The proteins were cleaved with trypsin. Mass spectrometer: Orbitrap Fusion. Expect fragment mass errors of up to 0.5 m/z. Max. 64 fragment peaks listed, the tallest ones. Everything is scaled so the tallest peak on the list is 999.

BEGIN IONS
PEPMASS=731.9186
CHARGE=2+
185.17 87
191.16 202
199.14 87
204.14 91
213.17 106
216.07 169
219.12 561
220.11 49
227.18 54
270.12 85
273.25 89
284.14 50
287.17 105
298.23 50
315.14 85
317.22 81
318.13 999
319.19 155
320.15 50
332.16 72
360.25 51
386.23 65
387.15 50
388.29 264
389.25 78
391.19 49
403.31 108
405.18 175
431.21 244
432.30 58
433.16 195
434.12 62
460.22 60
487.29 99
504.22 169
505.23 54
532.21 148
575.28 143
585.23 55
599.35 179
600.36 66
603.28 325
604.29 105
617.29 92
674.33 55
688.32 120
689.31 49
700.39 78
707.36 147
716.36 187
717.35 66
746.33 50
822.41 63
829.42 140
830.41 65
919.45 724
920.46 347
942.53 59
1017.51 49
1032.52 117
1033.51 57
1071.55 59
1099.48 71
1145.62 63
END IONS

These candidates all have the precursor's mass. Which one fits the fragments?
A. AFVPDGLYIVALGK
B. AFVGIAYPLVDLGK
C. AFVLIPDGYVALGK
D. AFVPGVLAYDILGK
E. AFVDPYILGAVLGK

Choose C, AFVLIPDGYVALGK.

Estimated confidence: firm
Peaks accounted for: y2 (204.14); y3 (317.22); y4 (388.29); y5 (487.29); y7 (707.36); y8 (822.41); y9 (919.45); y9++ (460.22); y10 (1032.52); y11 (1145.62); b2 (219.12); b3 (318.13); b4 (431.21); a2 (191.16); y4 13C (389.25); b4 13C (432.30); y9 13C (920.46); y10 13C (1033.51)